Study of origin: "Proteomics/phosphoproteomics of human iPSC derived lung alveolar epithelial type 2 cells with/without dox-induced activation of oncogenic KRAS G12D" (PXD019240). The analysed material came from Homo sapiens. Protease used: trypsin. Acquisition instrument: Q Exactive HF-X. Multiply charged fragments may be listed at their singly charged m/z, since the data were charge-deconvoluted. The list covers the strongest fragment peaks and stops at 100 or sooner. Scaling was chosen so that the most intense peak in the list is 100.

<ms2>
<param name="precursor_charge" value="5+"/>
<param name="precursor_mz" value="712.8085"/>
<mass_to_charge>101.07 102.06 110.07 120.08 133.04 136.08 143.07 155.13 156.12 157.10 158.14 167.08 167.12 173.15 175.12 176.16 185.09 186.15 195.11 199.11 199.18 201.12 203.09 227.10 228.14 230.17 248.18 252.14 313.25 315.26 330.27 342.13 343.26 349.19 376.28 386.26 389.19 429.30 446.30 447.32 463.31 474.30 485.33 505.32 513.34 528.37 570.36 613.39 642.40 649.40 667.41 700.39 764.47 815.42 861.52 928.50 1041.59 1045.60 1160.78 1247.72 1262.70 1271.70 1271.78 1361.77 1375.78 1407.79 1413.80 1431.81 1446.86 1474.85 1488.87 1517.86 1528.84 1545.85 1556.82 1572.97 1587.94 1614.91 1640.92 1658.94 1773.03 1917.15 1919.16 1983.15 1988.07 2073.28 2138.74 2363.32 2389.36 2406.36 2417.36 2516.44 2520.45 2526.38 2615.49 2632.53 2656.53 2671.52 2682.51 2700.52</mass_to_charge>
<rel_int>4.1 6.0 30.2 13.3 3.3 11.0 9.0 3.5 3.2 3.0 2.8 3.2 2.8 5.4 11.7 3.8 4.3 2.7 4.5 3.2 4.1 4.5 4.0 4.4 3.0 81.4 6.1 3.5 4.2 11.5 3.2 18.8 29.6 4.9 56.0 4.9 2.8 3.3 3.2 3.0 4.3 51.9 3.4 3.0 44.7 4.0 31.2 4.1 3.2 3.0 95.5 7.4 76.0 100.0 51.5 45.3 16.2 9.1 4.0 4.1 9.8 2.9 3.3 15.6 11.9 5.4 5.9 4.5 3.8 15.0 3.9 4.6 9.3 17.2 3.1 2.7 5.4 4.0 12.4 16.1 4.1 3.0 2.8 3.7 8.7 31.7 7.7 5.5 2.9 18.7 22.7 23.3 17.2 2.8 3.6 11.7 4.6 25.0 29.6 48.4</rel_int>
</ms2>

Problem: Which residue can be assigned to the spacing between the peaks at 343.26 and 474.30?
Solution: Observed 131.04, residue mass 131.04, matched to methionine (M).

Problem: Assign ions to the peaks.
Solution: 815.42 = b_5, 667.41 = y_4, 230.17 = intact tag, 764.47 = y_5, 376.28 = y_1, 474.30 = b_2, 861.52 = y_6, 928.50 = b_6, 513.34 = y_2, 570.36 = y_3, 110.07 = imm. H, 343.26 = b_1, 2682.51 = b_18-NH3, 342.13 = internal-PED, 2406.36 = y_16, 1041.59 = b_7, 2632.53 = y_18, 315.26 = a_1, 1045.60 = y_8, 1988.07 = b_13, 700.39 = b_4, 102.06 = imm. E, 349.19 = internal-PPPG, 195.11 = internal-PP, 227.10 = internal-PE, 185.09 = internal-PS, 528.37 = internal-AK(tmt)V, 2615.49 = y_18-NH3, 252.14 = internal-PPG, 429.30 = internal-AK(tmt), 133.04 = imm. C(cam), 199.11 = internal-PE-CO, 446.30 = a_2, 167.08 = internal-PS-H2O, 228.14 = internal-IN, 649.40 = y_4-H2O, 157.10 = internal-PS-CO, 389.19 = internal-PPGH, 167.12 = internal-PP-CO, 1572.97 = y_11

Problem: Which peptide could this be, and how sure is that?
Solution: (tmt)-IMPEDIIINC(cam)SK(tmt)DAK(tmt)VPSPPPGHK(tmt)
ID confidence: very high, 99%
Not ruled out: -

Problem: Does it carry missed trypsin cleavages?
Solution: 2, C-terminal to K12 and K15.

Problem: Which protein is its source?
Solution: DNA topoisomerase 1 (TOP1, P11387), residues 377 to 400.

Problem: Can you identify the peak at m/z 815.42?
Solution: m/z 815.42 is labelled b_5, which refers to the first 5 residues (IMPED), charge 1+.